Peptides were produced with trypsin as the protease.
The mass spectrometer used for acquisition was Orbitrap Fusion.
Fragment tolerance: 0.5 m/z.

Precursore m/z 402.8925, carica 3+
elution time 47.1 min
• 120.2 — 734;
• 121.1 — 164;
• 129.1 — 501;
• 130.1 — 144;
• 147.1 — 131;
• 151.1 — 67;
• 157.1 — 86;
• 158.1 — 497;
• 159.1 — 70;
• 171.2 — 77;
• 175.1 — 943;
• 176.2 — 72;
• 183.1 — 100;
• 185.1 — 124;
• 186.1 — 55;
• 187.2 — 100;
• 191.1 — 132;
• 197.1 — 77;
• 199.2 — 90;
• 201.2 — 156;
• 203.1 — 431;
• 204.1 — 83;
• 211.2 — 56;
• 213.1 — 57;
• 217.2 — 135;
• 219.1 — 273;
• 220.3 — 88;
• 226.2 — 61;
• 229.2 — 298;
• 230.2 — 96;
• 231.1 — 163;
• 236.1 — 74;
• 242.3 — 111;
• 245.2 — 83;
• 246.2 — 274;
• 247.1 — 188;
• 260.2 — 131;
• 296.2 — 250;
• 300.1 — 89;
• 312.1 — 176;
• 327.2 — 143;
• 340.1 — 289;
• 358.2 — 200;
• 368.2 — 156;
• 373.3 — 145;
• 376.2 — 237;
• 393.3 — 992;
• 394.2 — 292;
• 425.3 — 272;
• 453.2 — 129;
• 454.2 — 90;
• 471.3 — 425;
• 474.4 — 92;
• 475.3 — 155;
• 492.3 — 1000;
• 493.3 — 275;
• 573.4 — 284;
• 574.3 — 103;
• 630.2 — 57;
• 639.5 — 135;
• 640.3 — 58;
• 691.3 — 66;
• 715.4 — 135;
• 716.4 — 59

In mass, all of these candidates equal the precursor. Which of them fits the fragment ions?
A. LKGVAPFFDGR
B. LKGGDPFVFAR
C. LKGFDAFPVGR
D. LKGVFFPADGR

B: LKGGDPFVFAR. Matching the b and y ions to the spectrum gives 3 for A, 12 for B, 2 for C and 3 for D.

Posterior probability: 99%
Annotation:
120.2,imm(F)
157.1,y1-18
175.1,y1
197.1,y3(2+)
229.2,y2-17
236.1,b5(2+)
242.3,b2
246.2,y2
358.2,b7(2+)
376.2,y3-17
393.3,y3
394.2,y3+i
471.3,b5
475.3,y4-17
492.3,y4
493.3,y4+i
639.5,y5
640.3,y5+i
715.4,b7
716.4,b7+i